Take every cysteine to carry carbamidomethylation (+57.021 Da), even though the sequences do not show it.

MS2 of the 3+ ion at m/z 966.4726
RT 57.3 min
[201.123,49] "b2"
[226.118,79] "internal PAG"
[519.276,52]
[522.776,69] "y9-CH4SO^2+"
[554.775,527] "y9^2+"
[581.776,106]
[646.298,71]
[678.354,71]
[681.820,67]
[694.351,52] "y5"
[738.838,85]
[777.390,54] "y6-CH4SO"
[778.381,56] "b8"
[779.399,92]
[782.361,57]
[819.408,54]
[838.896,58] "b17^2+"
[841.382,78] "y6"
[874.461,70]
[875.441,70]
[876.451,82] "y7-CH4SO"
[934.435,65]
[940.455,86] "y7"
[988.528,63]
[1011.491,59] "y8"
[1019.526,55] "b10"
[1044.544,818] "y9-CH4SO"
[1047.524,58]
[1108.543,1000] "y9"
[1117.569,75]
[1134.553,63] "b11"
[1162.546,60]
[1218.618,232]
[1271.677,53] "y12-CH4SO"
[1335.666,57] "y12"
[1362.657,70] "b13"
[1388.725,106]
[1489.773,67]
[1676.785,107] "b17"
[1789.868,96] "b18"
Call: LSPAGSQHIQDLDEAGGIPAVM[+15.9949]NELYR (90%)
PTMs: oxidation on M22
Formula: C124H197N35O43S
Error: -2.3 ppm
Share of listed intensity explained: 70%
Backbone bonds with an ion: 12 of 26

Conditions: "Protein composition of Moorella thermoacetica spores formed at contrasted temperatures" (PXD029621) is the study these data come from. The origin of the sample is Moorella thermoacetica ATCC 39073. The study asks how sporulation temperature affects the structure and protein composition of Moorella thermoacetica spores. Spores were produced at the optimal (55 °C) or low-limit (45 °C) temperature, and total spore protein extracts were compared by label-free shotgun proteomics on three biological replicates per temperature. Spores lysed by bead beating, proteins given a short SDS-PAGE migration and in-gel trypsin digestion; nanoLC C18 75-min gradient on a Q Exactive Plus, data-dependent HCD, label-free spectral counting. Sample details: strain: ATCC 39073; material: spores; treatment: sporulation at 55 °C; medium: meat liver agar; extract: total spore protein extract. The proteins had been digested by trypsin. MS2 spectra: HCD, acquired on Exactive Plus.